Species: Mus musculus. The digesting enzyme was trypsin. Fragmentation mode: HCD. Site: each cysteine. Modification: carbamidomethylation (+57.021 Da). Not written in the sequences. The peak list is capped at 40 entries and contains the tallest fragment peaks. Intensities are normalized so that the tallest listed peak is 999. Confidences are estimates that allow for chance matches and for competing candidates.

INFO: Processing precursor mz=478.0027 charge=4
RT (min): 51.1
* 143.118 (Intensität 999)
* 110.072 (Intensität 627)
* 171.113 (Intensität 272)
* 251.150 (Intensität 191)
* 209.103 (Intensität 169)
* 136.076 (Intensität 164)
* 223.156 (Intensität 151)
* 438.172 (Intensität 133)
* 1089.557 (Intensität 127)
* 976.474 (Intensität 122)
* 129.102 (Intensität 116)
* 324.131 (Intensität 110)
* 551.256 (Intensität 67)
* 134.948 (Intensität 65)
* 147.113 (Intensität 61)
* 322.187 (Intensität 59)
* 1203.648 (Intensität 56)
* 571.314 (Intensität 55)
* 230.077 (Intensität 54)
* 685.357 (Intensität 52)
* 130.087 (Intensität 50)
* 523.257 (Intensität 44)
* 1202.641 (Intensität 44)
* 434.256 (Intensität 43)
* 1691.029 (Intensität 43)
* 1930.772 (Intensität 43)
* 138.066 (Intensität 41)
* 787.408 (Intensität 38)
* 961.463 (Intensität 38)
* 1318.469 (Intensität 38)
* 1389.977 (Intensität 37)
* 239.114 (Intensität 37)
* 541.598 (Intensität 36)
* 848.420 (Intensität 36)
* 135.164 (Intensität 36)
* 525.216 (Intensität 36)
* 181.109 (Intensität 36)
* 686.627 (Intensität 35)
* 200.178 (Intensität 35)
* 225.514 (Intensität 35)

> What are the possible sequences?
VAVNDAHLLQYNHRMK (prob. 0.99)

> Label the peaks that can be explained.
110.072 H immonium; 129.102 y1-18; 130.087 y1-17; 136.076 Y immonium; 143.118 a2; 147.113 y1; 171.113 b2; 181.109 internal AH-28; 209.103 internal AH; 223.156 internal HL-28; 230.077 internal ND; 251.150 internal HL; 322.187 internal AHL; 324.131 internal DAH; 434.256 y3; 438.172 internal NDAH; 571.314 y4; 685.357 y5; 848.420 y6; 976.474 y7; 1089.557 y8; 1202.641 y9; 1203.648 y9 M+1

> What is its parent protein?
Galectin-3 (Lgals3, P16110), residues 225 to 240.

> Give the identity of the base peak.
m/z 143.118 is labelled a2, which refers to the first 2 residues (VA), charge 1+, minus CO.